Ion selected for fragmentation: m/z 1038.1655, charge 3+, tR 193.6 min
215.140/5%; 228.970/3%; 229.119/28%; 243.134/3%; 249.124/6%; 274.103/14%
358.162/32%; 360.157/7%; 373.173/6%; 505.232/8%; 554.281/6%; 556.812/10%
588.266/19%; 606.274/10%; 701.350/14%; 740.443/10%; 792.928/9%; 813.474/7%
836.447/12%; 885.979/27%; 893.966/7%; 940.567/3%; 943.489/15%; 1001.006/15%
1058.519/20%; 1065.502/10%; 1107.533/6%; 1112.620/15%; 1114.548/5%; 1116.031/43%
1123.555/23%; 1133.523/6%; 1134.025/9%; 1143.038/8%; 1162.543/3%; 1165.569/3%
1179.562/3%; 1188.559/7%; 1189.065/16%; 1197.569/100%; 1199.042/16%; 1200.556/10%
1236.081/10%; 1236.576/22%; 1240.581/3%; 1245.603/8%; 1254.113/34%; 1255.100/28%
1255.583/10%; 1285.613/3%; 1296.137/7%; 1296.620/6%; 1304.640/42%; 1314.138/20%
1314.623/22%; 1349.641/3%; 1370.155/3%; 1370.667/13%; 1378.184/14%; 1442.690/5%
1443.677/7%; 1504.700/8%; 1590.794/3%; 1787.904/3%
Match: DLEFTIYDDDDVSPFLDGLEERPQRK [very strong, 99%]
Modified residues: none
Elemental formula: C137H206N34O49
Mass error: +2.4 ppm
Bond coverage: 14 of 25
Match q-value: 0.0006
Protein: Proteasome subunit alpha type-1 (Psma1, Q9R1P4)
Protein's organism: Mus musculus
Order taken from the database: D1-L2, P14-D17, G18-E20, E21-K26
Fragment matches:
y6	813.474
y9	1112.620
y9^2	556.812
y13^2	792.928
y14^2	836.447
y15^2	885.979
y16^2	943.489
y17^2	1001.006
y18^2	1058.519
y19^2	1116.031
y20^2	1197.569
y21^2	1254.113
y22^2	1304.640
y23^2	1378.184
y24^2	1442.690
b2	229.119
b3	358.162
b4	505.232
b5	606.274
y19-NH3^2	1107.533
y20-H2O^2	1188.559
y20-NH3^2	1189.065
y21-NH3^2	1245.603
y22-NH3^2	1296.137
b5-H2O	588.266
b6-H2O	701.350
internal-TI	215.140
internal-LE	243.134
internal-FT	249.124

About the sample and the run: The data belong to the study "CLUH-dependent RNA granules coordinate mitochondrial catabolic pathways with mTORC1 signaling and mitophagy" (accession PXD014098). The sample is from Mus musculus. The digesting enzyme was trypsin. The mass spectrometer used was Q Exactive, with HCD as the fragmentation method.